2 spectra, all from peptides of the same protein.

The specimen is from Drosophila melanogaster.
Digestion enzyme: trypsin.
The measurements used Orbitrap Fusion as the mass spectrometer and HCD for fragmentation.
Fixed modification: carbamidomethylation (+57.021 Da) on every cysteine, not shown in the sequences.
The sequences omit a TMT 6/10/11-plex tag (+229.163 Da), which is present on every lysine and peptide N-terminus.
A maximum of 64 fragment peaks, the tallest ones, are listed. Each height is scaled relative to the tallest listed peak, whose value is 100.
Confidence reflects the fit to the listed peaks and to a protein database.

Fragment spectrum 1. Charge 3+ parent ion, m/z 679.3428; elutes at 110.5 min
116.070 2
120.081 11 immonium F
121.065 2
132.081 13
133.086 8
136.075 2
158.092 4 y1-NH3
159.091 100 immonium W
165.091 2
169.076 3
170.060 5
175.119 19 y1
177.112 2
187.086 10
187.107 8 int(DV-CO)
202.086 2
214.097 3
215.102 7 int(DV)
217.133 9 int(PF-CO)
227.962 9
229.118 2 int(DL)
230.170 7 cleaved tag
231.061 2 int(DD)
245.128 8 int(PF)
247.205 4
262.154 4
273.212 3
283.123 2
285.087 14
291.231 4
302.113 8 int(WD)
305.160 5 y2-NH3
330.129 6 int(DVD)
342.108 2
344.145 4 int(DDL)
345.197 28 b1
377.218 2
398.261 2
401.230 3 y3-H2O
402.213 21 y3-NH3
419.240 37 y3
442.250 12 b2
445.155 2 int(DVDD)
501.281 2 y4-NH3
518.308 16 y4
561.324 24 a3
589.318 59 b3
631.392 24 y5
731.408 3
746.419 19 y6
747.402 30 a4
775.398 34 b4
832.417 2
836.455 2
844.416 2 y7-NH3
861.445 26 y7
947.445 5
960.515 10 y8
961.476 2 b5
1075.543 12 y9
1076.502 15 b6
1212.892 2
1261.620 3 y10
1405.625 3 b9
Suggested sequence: DPFWWDVDDLVPFR
Chance of being right: 99%

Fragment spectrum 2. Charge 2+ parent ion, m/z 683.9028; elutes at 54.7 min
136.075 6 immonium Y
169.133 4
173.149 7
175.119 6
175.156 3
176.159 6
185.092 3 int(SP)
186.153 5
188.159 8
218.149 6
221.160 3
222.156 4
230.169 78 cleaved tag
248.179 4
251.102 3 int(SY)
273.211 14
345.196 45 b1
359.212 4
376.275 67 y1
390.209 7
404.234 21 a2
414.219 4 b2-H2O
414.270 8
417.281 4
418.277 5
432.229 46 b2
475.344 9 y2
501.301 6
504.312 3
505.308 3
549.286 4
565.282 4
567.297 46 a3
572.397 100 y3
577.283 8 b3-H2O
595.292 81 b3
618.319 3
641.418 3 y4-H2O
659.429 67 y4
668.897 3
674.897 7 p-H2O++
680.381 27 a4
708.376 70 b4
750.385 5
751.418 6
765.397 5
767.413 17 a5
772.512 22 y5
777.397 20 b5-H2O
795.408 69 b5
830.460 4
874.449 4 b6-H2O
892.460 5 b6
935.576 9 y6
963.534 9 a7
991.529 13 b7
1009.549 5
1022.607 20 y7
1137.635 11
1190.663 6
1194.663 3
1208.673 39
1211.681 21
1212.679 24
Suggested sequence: DSYLSPVK
Chance of being right: 99%

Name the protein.
Mf5 protein (Mf, Q9VFC7).

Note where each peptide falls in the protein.
DPFWWDVDDLVPFR (310-323), DSYLSPVK (337-344).

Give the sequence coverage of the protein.
6% coverage, from 22 of 365 residues.